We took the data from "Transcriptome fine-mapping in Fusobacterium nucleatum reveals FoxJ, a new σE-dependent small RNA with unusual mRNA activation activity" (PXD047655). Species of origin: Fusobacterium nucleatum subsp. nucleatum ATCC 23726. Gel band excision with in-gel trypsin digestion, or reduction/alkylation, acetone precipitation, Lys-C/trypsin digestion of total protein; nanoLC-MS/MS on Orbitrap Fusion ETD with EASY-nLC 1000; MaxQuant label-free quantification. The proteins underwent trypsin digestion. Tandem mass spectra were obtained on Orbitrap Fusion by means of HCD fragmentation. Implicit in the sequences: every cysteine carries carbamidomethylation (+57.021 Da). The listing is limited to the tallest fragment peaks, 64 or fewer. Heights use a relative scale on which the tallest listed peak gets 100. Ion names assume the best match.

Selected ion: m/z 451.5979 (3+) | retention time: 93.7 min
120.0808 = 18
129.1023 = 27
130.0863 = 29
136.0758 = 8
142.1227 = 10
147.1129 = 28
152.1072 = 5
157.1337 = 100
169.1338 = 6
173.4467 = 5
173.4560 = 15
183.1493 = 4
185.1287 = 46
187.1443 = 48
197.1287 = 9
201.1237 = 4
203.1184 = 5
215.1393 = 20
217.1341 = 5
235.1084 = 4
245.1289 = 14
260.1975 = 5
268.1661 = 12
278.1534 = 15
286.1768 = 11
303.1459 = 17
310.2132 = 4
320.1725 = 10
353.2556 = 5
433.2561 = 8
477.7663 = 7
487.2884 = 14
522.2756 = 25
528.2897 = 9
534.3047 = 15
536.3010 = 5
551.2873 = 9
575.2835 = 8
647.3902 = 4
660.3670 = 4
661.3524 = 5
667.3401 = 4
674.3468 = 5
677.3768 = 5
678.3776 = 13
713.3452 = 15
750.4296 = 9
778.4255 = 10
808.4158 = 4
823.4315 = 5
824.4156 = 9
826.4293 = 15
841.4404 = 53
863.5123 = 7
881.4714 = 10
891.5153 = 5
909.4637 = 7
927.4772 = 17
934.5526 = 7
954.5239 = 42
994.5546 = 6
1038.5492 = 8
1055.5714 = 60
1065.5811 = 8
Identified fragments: 147.1129 -> y1 +K; 278.1534 -> y2 +M; 522.2756 -> y4 +PF; 678.3776 -> y5 +R; 841.4404 -> y6 +Y; 954.5239 -> y7 +L; 477.7663 -> y7++; 1055.5714 -> y8 +T; 528.2897 -> y8++; 185.1287 -> b2 +IA; 129.1023 -> y1-H2O; 130.0863 -> y1-NH3; 661.3524 -> y5-NH3; 824.4156 -> y6-NH3; 1038.5492 -> y8-NH3; 157.1337 -> a2; 187.1443 -> int. LT-CO; 197.1287 -> int. LT-H2O; 215.1393 -> int. LT; 217.1341 -> int. PF-CO; 245.1289 -> int. PF; 268.1661 -> int. ALT-H2O; 286.1768 -> int. ALT; 320.1725 -> int. YR; 433.2561 -> int. LYR; 534.3047 -> int. TLYR; 120.0808 -> imm F; 136.0758 -> imm Y
Putative peptide: IALTLYRPFMK
Assignment confidence: firm
Alternatives: n/a
Mods: none
Precursor error: +2.4 ppm
Bond coverage: 8 of 10
Taxon: Fusobacterium nucleatum